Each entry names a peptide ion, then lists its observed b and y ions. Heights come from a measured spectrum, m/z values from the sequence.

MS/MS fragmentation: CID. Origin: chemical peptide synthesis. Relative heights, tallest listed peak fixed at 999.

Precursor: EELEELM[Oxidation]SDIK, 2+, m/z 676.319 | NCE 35
259.092; 130 = b2
260.197; 120 = y2
372.177; 190 = b3
375.224; 60 = y3
462.256; 519 = y4
490.734; 60 = y8^2
501.219; 70 = b4
547.276; 370 = y9^2
609.291; 689 = y5
611.797; 30 = y10^2
630.262; 110 = b5
722.375; 729 = y6
743.346; 70 = b6
851.418; 999 = y7
890.381; 110 = b7
977.413; 30 = b8
980.461; 470 = y8
1092.440; 70 = b9
1093.545; 270 = y9
1205.524; 80 = b10

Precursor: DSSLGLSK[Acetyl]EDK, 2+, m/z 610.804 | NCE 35
203.066; 20 = b2
262.140; 50 = y2
290.098; 50 = b3
391.182; 70 = y3
403.182; 90 = b4
409.716; 10 = y7^2
415.716; 10 = b8^2
460.204; 90 = b5
466.258; 60 = y8^2
480.238; 30 = b9^2
509.774; 280 = y9^2
537.751; 60 = b10^2
553.290; 70 = y10^2
561.288; 190 = y4
573.288; 350 = b6
648.320; 729 = y5
660.320; 80 = b7
761.404; 210 = y6
818.425; 999 = y7
830.425; 70 = b8
931.509; 130 = y8
959.468; 50 = b9
1018.542; 80 = y9
1074.495; 80 = b10

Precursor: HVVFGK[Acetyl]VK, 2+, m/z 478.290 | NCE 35
147.113; 10 = y1
237.135; 420 = b2
246.181; 20 = y2
336.203; 60 = b3
355.703; 10 = b6^2
473.308; 20 = y4
620.377; 190 = y5
710.398; 40 = b6
719.445; 999 = y6
809.467; 60 = b7
818.513; 190 = y7

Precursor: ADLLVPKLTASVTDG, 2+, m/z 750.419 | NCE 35
292.114; 60 = y3
300.155; 60 = b3
391.182; 20 = y4
413.239; 130 = b4
478.214; 30 = y5
494.769; 30 = y10^2
511.816; 10 = b10^2
512.308; 430 = b5
549.251; 40 = y6
555.332; 10 = b11^2
604.866; 30 = b12^2
650.299; 30 = y7
655.390; 180 = b13^2
657.387; 20 = y13^2
712.903; 180 = b14^2
850.540; 40 = b8
951.587; 70 = b9
988.531; 999 = y10
1022.624; 90 = b10
1087.599; 140 = y11
1109.656; 40 = b11
1200.683; 20 = y12
1208.725; 170 = b12

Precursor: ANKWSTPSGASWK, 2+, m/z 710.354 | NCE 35
314.182; 40 = b3
318.161; 10 = y6^2
333.192; 140 = y2
366.687; 40 = y7^2
417.211; 10 = y8^2
420.224; 130 = y3
460.727; 10 = y9^2
465.227; 30 = b9^2
491.261; 60 = y4
500.262; 120 = b4
500.746; 40 = b10^2
548.283; 80 = y5
553.767; 10 = y10^2
587.294; 90 = b5
617.814; 20 = y11^2
635.315; 110 = y6
637.302; 20 = b12^2
674.836; 20 = y12^2
688.341; 360 = b6
732.367; 899 = y7
785.394; 10 = b7
833.415; 509 = y8
872.426; 60 = b8
920.447; 999 = y9
929.448; 30 = b9
1000.485; 190 = b10
1087.517; 290 = b11
1106.526; 400 = y10
1273.596; 270 = b12

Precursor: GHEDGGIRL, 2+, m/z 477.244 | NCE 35
195.088; 557 = b2
288.203; 77 = y2
324.130; 211 = b3
411.696; 250 = b8^2
439.157; 154 = b4
448.733; 135 = y8^2
458.309; 38 = y4
496.179; 19 = b5
515.330; 346 = y5
630.357; 500 = y6
666.284; 38 = b7
759.400; 999 = y7

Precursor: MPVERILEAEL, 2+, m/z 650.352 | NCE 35
261.145; 30 = y2
328.169; 30 = b3
332.182; 40 = y3
457.212; 20 = b4
461.224; 70 = y4
484.765; 60 = b8^2
520.284; 110 = b9^2
536.306; 10 = y9^2
574.308; 40 = y5
584.832; 999 = y10^2
613.313; 50 = b5
687.392; 10 = y6
726.397; 60 = b6
839.481; 300 = b7
843.493; 40 = y7
968.523; 230 = b8
972.536; 50 = y8
1039.560; 190 = b9
1071.604; 50 = y9
1168.657; 100 = y10

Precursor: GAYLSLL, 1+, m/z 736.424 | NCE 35
292.129; 30 = b3
405.213; 80 = b4
445.302; 30 = y4
492.245; 150 = b5
605.329; 999 = b6
608.365; 50 = y5

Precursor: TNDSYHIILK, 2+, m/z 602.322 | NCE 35
216.098; 270 = b2
260.197; 320 = y2
312.216; 20 = y5^2
331.125; 290 = b3
359.643; 10 = b6^2
373.281; 390 = y3
393.747; 20 = y6^2
416.185; 30 = b7^2
418.157; 100 = b4
437.263; 150 = y7^2
472.727; 50 = b8^2
486.365; 370 = y4
494.777; 749 = y8^2
529.269; 80 = b9^2
551.798; 579 = y9^2
581.220; 160 = b5
623.424; 599 = y5
718.279; 210 = b6
786.487; 539 = y6
831.363; 450 = b7
873.519; 799 = y7
944.447; 509 = b8
988.546; 999 = y8
1057.531; 599 = b9
1102.589; 50 = y9

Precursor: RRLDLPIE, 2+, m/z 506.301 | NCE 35
148.060; 10 = y1
261.145; 70 = y2
271.164; 360 = b4^2
313.210; 90 = b2
327.706; 60 = b5^2
358.197; 240 = y3
376.232; 180 = b6^2
426.294; 50 = b3
428.250; 80 = y7^2
432.774; 360 = b7^2
471.281; 999 = y4
541.320; 719 = b4
654.405; 140 = b5
864.541; 10 = b7